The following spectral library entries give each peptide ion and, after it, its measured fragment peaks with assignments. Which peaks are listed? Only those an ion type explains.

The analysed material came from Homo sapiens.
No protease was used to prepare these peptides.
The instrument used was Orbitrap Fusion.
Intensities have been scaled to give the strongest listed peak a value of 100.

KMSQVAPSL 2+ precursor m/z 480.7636
84.04 = 4 (Q-NH3 immonium)
84.08 = 17 (K-NH3 immonium)
86.10 = 25 (L/I immonium)
101.07 = 6 (Q immonium)
132.10 = 15 (y1)
141.10 = 2 (int(AP-CO))
157.10 = 7 (int(PS-CO))
167.08 = 2 (int(PS-H2O))
169.10 = 2 (int(AP))
185.09 = 12 (int(PS))
201.12 = 9 (y2-H2O)
216.10 = 7 (int(SQ))
219.13 = 9 (y2)
228.14 = 2 (int(QV))
260.14 = 3 (b2)
298.18 = 6 (y3-H2O)
315.17 = 4 (int(SQV))
316.19 = 66 (y3)
323.17 = 3 (b6++)
347.14 = 1 (int(MSQ))
347.18 = 2 (b3)
369.21 = 2 (y4-H2O)
386.20 = 4 (int(SQVA))
387.22 = 16 (y4)
475.23 = 9 (b4)
546.31 = 5 (a5)
556.29 = 2 (b5-H2O)
557.28 = 4 (b5-NH3)
574.30 = 30 (b5)
614.35 = 2 (y6)
617.34 = 7 (a6)
627.33 = 4 (b6-H2O)
628.32 = 6 (b6-NH3)
645.34 = 100 (b6)
701.39 = 2 (y7)
811.41 = 10 (b8-H2O)
829.42 = 34 (b8)
Estimated confidence: very high

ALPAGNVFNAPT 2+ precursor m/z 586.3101
86.10 = 9 (L/I immonium)
120.08 = 7 (F immonium)
141.10 = 4 (int(PA-CO))
157.13 = 13 (a2)
169.10 = 6 (int(PA))
172.07 = 2 (int(GN))
185.13 = 6 (b2)
199.11 = 5 (y2-H2O)
217.12 = 100 (y2)
226.12 = 6 (int(PAG))
262.12 = 3 (int(FN))
270.14 = 2 (y3-H2O)
288.16 = 10 (y3)
340.16 = 16 (int(PAGN))
353.22 = 2 (b4)
402.20 = 3 (y4)
439.23 = 22 (int(PAGNV))
524.28 = 5 (b6)
549.27 = 20 (y5)
577.80 = 3 (prec-NH3++)
606.32 = 5 (b7-NH3)
623.35 = 16 (b7)
648.34 = 7 (y6)
770.42 = 3 (b8)
867.44 = 3 (b9-NH3)
884.46 = 9 (b9)
927.51 = 2 (a10)
938.47 = 14 (b10-NH3)
955.50 = 71 (b10)
969.48 = 28 (y10-H2O)
987.49 = 33 (y10)
Estimated confidence: very high